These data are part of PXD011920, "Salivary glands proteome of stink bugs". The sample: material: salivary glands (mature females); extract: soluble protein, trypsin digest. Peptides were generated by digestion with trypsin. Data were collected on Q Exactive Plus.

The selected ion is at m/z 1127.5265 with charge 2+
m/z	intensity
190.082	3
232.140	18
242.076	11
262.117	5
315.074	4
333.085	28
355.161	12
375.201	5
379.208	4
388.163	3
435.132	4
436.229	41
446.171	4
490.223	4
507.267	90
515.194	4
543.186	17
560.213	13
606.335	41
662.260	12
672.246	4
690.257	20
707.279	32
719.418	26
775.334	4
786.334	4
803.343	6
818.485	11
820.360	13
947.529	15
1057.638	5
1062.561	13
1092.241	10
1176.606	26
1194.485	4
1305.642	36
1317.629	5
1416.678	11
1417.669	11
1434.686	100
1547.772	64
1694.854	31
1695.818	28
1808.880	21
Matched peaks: y2 (232.140) | y3 (379.208) | y4 (436.229) | y5 (507.267) | y6 (606.335) | y7 (719.418) | y8 (818.485) | y9 (947.529) | y10 (1062.561) | y11 (1176.606) | y12 (1305.642) | y13 (1434.686) | y14 (1547.772) | y15 (1694.854) | y16 (1808.880) | b3 (333.085) | b4 (446.171) | b5 (560.213) | b6 (707.279) | b7 (820.360) | y13-H2O (1416.678) | y13-NH3 (1417.669) | b3-H2O (315.074) | b5-NH3 (543.186) | b6-NH3 (690.257) | b7-NH3 (803.343) | int(NF) (262.117) | int(LNF) (375.201) | int(C[+57.0215]LN) (388.163)
Candidate peptides:
#1 DGC[+57.0215]LNFIEENDEVLVAGFGR - 0.99
Mods: carbamidomethylation on C3
Elemental formula: C97H148N26O34S
Theoretical neutral mass: 2253.0372 Da
Mass error: +0.6 ppm
Explained intensity: 86%
Observed mass: 2253.038 Da